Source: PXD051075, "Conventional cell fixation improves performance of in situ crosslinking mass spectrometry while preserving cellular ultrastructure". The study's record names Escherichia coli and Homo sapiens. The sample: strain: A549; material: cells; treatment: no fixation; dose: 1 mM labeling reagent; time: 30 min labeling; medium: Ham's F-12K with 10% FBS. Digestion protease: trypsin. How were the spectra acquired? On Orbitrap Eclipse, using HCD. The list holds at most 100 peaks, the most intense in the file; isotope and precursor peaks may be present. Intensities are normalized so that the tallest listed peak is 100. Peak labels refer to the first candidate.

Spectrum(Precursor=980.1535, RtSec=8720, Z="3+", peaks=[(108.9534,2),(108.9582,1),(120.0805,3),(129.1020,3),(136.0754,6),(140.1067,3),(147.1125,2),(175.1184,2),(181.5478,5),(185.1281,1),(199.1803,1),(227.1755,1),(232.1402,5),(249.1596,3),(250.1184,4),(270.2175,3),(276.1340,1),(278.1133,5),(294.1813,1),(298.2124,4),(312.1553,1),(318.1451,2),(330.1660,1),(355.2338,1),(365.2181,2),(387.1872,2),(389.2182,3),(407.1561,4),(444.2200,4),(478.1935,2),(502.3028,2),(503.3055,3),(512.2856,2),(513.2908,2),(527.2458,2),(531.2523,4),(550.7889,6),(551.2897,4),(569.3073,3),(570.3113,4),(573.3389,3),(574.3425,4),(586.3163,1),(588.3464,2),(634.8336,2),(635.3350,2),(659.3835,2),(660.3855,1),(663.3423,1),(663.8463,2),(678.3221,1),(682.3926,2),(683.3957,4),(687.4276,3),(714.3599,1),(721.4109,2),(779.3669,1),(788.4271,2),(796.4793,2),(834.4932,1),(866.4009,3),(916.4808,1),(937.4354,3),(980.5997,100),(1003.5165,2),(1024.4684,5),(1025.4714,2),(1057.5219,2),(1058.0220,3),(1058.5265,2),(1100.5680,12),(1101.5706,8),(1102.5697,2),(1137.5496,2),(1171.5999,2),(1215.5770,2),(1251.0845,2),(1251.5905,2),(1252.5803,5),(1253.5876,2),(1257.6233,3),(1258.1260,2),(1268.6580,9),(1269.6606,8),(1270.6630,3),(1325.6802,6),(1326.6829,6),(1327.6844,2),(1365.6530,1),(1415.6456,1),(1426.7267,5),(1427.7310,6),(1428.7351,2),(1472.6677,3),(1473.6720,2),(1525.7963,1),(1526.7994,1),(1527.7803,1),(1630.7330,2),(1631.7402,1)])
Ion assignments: y1 175.1184; y5 588.3464; y6 659.3835; y7 788.4271; y8 916.4808; y9 1003.5165; y10 1100.5680; y10++ 550.7889; y11 1171.5999; y12 1268.6580; y12++ 634.8336; y13 1325.6802; y13++ 663.3423; y14 1426.7267; y15 1525.7963; b2 278.1133; b3 407.1561; b4 478.1935; a2 250.1184; int(EASV) 387.1872; Imm-F 120.0805; Imm-Y 136.0754; y10++ M+1 551.2897; y12++ M+1 635.3350; y6 M+1 660.3855; y13++ M+1 663.8463; y10 M+1 1101.5706; y10 M+2 1102.5697; y12 M+1 1269.6606; y12 M+2 1270.6630; y13 M+1 1326.6829; y13 M+2 1327.6844; y14 M+1 1427.7310; y14 M+2 1428.7351; y15 M+1 1526.7994
Proposed sequence: NYEASVDSLTFSVVTGPAPSQEAGTK[+56.0262]AR (prob. 0.80)